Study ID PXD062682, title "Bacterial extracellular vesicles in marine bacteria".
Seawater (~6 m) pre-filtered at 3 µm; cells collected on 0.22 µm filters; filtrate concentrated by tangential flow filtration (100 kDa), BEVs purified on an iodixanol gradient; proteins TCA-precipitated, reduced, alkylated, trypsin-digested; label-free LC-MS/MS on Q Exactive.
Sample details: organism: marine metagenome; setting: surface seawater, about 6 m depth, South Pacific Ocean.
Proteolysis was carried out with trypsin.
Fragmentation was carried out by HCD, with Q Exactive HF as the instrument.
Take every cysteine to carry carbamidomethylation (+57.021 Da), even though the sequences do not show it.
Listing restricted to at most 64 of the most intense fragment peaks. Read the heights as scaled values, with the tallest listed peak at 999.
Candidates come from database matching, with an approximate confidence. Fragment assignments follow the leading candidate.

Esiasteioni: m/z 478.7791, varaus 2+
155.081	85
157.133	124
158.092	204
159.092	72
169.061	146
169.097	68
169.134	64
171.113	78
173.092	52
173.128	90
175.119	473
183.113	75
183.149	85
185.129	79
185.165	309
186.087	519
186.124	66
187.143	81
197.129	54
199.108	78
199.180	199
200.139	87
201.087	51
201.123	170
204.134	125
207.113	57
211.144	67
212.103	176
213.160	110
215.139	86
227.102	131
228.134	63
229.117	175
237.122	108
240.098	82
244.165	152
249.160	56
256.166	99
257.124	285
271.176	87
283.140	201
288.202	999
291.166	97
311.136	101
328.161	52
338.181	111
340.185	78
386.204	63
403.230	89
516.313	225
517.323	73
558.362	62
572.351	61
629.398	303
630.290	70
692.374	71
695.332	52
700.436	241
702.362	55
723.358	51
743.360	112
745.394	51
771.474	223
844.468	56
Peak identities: internal AI-CO 157.133, a2 158.092, b2-NH3 169.061, y1 175.119, internal AI 185.129, b2 186.087, internal ID-CO 201.123, internal ID 229.117, b3-NH3 240.098, internal AAI 256.166, b3 257.124, y2-NH3 271.176, y2 288.202, b4-NH3 311.136, b4 328.161, y3-NH3 386.204, y3 403.230, y4 516.313, y5 629.398, y6 700.436, y7 771.474
Likeliest peptide: ANAAIIDLR, firm
PTMs: none | Formula: C41H73N13O13 | Explained intensity: 55% | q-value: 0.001 | Stretches of unproven order: A1-N2